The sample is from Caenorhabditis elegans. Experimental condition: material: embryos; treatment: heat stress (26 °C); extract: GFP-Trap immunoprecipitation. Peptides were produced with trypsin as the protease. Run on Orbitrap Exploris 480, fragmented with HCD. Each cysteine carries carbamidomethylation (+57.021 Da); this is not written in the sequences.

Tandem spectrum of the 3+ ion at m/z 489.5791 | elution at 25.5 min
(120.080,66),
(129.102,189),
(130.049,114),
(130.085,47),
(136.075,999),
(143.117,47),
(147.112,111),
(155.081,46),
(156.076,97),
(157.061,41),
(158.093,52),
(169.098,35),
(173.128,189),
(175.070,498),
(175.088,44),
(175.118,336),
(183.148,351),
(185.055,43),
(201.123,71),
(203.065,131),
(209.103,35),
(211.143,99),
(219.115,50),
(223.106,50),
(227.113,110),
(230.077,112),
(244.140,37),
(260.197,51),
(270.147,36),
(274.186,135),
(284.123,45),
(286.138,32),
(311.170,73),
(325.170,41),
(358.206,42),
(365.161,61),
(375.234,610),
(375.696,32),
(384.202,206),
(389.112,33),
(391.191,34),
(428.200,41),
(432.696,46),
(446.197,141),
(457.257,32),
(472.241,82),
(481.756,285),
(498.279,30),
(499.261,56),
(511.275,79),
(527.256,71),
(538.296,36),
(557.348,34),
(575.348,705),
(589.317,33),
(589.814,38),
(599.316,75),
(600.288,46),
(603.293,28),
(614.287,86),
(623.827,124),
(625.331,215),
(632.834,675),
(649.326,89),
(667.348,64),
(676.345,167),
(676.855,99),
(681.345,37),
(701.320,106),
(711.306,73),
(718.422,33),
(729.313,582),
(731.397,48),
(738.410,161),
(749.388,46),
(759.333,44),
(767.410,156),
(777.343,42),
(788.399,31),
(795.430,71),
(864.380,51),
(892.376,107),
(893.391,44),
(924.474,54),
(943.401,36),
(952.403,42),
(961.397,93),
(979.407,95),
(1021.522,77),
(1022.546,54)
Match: DSSRPGEYSLTVR (confidence 0.99)
PTMs: none
Molecular formula: C61H99N19O23
Explained intensity: 61%
Bonds covered: 11 of 12
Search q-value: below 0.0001
Species: Caenorhabditis elegans
Measured neutral mass: 1465.715 Da
Stretches of unproven order: G6-E7
Fragment assignments: 136.075 (Imm-Y), 155.081 (internal-PG), 158.093 (y1-NH3), 173.128 (internal-SL-CO), 175.070 (a2), 175.118 (y1), 185.055 (b2-H2O), 201.123 (internal-SL), 203.065 (b2), 244.140 (internal-SR), 274.186 (y2), 284.123 (internal-PGE), 358.206 (y3-NH3), 365.161 (b7(2+)), 375.234 (y3), 446.197 (b4), 575.348 (y5), 589.317 (y10(2+)), 589.814 (y10(2+) 13C), 623.827 (y11-H2O(2+)), 632.834 (y11(2+)), 667.348 (y12-H2O(2+)), 676.345 (y12(2+)), 701.320 (a7), 711.306 (b7-H2O), 729.313 (b7), 738.410 (y6), 864.380 (a8), 892.376 (b8), 924.474 (y8), 961.397 (b9-H2O), 979.407 (b9), 1021.522 (y9)